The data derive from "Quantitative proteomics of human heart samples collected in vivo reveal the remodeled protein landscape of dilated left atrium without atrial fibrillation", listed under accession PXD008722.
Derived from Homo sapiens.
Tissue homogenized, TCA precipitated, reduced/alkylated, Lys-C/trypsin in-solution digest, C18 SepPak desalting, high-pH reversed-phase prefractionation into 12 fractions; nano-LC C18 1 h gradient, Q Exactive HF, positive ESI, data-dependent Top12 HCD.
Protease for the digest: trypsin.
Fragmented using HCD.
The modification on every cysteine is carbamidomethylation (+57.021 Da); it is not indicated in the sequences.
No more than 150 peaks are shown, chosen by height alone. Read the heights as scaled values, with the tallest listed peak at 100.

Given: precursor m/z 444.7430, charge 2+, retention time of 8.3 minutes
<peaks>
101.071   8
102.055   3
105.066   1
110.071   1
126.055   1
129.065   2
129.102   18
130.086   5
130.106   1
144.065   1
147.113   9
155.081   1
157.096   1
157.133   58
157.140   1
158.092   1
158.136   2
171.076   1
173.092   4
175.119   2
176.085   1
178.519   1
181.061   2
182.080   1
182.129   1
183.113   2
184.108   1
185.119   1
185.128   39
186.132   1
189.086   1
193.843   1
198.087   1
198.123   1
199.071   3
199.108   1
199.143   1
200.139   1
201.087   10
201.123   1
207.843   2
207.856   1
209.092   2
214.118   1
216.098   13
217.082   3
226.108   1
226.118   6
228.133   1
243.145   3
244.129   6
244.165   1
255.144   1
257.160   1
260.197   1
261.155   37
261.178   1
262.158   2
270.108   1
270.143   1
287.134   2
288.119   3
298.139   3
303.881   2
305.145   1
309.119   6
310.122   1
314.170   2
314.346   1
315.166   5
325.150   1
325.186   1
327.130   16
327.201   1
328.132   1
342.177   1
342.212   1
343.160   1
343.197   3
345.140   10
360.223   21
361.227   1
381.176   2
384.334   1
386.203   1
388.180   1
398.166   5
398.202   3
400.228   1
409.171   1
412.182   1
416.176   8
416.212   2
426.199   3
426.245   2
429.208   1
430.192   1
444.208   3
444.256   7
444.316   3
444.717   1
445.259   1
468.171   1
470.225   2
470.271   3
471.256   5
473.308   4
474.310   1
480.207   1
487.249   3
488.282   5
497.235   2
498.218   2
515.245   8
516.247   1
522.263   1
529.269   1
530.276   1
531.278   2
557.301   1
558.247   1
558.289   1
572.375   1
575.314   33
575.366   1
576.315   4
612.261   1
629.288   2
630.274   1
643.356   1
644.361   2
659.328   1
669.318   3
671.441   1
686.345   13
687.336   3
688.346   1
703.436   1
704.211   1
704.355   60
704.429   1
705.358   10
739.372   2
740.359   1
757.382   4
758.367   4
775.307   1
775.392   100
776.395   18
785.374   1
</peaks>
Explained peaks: 147.113 [y1] | 261.155 [y2] | 360.223 [y3] | 488.282 [y4] | 575.314 [y5] | 704.355 [y6] | 775.392 [y7] | 185.128 [b2] | 314.170 [b3] | 129.102 [y1-H2O] | 130.086 [y1-NH3] | 243.145 [y2-H2O] | 244.129 [y2-NH3] | 342.212 [y3-H2O] | 343.197 [y3-NH3] | 470.271 [y4-H2O] | 471.256 [y4-NH3] | 557.301 [y5-H2O] | 558.289 [y5-NH3] | 686.345 [y6-H2O] | 687.336 [y6-NH3] | 757.382 [y7-H2O] | 758.367 [y7-NH3] | 157.133 [a2] | 173.092 [int(AE-CO)] | 189.086 [int(ES-CO)] | 198.087 [int(SQ-H2O)] | 199.071 [int(ES-H2O)] | 200.139 [int(QV-CO)] | 201.087 [int(AE)] | 214.118 [int(VN)] | 216.098 [int(SQ)] | 217.082 [int(ES)] | 228.133 [int(QV)] | 270.108 [int(AES-H2O)] | 288.119 [int(AES)] | 315.166 [int(SQV)] | 327.130 [int(ESQ-H2O)] | 342.177 [int(QVN)] | 345.140 [int(ESQ)] | 416.176 [int(AESQ)] | 429.208 [int(SQVN)] | 444.208 [int(ESQV)] | 101.071 [Q immonium] | 102.055 [E immonium] | 130.106 [y1-H2O isotope] | 158.136 [a2 isotope] | 186.132 [b2 isotope] | 262.158 [y2 isotope] | 328.132 [int(ESQ-H2O) isotope] | 361.227 [y3 isotope] | 576.315 [y5 isotope] | 705.358 [y6 isotope] | 776.395 [y7 isotope]
Peptide call: IAESQVNK
Certainty: almost certain, 99%
Competing matches: -
Mods: none
Monoisotopic mass: 887.4712 Da
Mass error: +0.2 ppm
Matched intensity: 81%
Bonds covered: 7 of 7
Termini: one end was not made by the enzyme
Order taken from the database: none